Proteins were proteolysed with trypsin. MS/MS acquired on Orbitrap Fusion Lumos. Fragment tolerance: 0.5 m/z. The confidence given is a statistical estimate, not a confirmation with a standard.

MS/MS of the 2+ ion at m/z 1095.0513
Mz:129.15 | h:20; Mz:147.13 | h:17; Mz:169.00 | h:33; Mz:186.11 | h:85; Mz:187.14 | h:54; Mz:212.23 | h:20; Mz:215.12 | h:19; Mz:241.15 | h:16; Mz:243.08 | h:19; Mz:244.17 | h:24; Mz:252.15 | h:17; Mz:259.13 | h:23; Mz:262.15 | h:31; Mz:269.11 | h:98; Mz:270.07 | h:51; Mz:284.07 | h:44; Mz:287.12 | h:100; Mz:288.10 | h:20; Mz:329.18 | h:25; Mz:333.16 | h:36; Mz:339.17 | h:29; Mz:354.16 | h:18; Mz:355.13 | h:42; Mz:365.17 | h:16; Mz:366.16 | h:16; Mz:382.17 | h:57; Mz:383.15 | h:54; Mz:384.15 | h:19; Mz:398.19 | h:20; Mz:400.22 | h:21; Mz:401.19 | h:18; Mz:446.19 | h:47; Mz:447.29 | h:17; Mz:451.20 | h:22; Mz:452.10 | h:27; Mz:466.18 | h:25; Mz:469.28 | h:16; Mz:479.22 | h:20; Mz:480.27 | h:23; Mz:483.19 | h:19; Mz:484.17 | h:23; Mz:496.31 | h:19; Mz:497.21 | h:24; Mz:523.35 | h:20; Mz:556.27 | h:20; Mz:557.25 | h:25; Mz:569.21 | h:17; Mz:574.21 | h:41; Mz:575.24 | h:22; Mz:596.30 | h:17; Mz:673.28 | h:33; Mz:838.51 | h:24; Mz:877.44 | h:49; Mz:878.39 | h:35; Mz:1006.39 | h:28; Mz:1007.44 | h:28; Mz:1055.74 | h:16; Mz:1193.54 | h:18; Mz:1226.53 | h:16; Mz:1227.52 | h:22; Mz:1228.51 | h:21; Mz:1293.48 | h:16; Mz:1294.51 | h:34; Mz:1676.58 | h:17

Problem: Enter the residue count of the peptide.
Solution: It has 20 residues.

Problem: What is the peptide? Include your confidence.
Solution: GQTINPGEVTWEGFVQLADK (0.99)

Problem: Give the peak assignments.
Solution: b3 = 287.12; b3-H2O = 269.11; b2 = 186.11; b4-H2O = 382.17; y8 = 877.44; y4 = 446.19; y5 = 574.21; y3 = 333.16; y8 iso1 = 878.39; b12-H2O = 1294.51; y6 = 673.28; b2-NH3 = 169.00; y2 = 262.15; y9 = 1006.39; y5-NH3 = 557.25; b5-NH3 = 497.21; y2-H2O = 244.17; y15++ = 838.51; a3 = 259.13; b4 = 400.22; y1-H2O = 129.15; y5-H2O = 556.27; b5-H2O = 496.31; y1 = 147.13; y4 iso1 = 447.29; y11 = 1293.48